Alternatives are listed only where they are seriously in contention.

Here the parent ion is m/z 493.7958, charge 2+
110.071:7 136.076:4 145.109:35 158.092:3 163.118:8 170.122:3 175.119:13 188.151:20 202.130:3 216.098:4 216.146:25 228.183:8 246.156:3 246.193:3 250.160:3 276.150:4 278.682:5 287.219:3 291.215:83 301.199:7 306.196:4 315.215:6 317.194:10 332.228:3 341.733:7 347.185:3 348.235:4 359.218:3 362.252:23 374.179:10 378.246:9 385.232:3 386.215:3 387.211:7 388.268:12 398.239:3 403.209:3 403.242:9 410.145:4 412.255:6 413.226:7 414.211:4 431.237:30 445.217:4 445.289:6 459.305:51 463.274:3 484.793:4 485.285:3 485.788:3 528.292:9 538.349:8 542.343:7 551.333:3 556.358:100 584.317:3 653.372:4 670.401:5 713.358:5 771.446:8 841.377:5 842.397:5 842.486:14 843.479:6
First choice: (itraq4)-ATNPPAK(itraq4) (prob. 0.99)
Modified residues: an iTRAQ 4-plex tag on the N-terminus and an iTRAQ 4-plex tag on K7
Chemical formula: C38[13C]6H75N11[15N]2O12
Theoretical neutral mass: 985.5800 Da
Precursor mass error: -3.0 ppm
Bond coverage: 6 of 6
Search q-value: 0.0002
From protein: Mitochondrial pyruvate carrier (Gm4984, A0ABJ3HKL2)
Location: 113-119
Protein's organism: Mus musculus
Peak annotations: y4 (556.358); y1 (291.215); y3 (459.305); cleaved tag (145.109); b3 (431.237); b1 (216.146); y2 (362.252); a1 (188.151); b2 (317.194); a3 (403.242); b4 (528.292); y4-H2O (538.349); y6 (771.446); b3-H2O (413.226); y5 (670.401); y4^2 (278.682); b3-NH3 (414.211); y5-NH3 (653.372); internal-TN (216.098); parent-H2O^2 (484.793); parent-NH3^2 isotope (485.788); parent-NH3^2 (485.285)

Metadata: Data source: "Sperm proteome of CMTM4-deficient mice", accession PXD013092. This sample is of Mus musculus origin. Conditions of this sample: material: sperm; itraq mix: Cmtm4 knockout and wild type. Digestion enzyme: trypsin. The peptides were measured on Q Exactive.